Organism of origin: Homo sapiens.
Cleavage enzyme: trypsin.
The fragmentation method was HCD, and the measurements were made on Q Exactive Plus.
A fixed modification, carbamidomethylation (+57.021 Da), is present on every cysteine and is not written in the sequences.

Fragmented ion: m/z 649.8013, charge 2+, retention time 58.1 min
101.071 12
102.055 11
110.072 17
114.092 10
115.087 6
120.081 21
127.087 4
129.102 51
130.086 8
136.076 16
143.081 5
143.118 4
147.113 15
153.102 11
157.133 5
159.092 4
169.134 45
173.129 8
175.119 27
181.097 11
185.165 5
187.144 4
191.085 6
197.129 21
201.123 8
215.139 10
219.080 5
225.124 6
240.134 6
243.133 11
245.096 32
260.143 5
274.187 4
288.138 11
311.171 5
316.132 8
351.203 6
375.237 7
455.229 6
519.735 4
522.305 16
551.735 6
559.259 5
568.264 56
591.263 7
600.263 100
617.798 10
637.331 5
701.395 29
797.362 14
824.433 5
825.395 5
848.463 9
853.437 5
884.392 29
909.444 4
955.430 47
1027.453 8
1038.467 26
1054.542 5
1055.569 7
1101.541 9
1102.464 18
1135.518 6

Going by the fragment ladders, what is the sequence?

The 2+ precursor at m/z 649.8013 corresponds to a neutral mass of 1297.588 Da.

y ladder (C-terminus first), start = water + proton (19.018):
y1 175.119: +156.101 = R
y3 375.237: +200.118 = a gap, perhaps L/I + S, or T + V
y4 522.305: +147.068 = F
y5 637.331: +115.026 = D
y6 797.362: +160.031 = C(+57.02)
y7 884.392: +87.030 = S
y8 955.430: +71.038 = A
y9 1102.464: +147.034 = M(+15.99)
Last y -> MH+ (whole peptide): 196.13 = a gap, perhaps P + V

What the steps support is {196.13}M(+15.99)ASCDF{200.118}R; they leave the rest open.

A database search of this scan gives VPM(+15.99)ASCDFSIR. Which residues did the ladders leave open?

- VP: calculated 196.121, observed 196.13
- SI: calculated 200.116, observed 200.118
The whole peptide comes to 1297.579 Da, against 1297.588 measured.

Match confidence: 0.99
Matched peaks: y1 175.12; y3 375.24; y4 522.31; y5 637.33; y6 797.36; y7 884.39; y8 955.43; y9 1102.46; y9 2+ 551.74; y10 2+ 600.26; b2 197.13; y9-CH4SO 1038.47; y9-CH4SO 2+ 519.74; y10-CH4SO 1135.52; y10-CH4SO 2+ 568.26; y10-H2O 2+ 591.26; b4-CH4SO 351.20; a2 169.13; prec-CH4SO 2+ 617.80; internal SI-CO 173.13; internal M(+15.99)A-CO 191.09; internal SI 201.12; internal M(+15.99)A 219.08; internal PM(+15.99) 245.10; internal PM(+15.99)A 316.13; Imm-F 120.08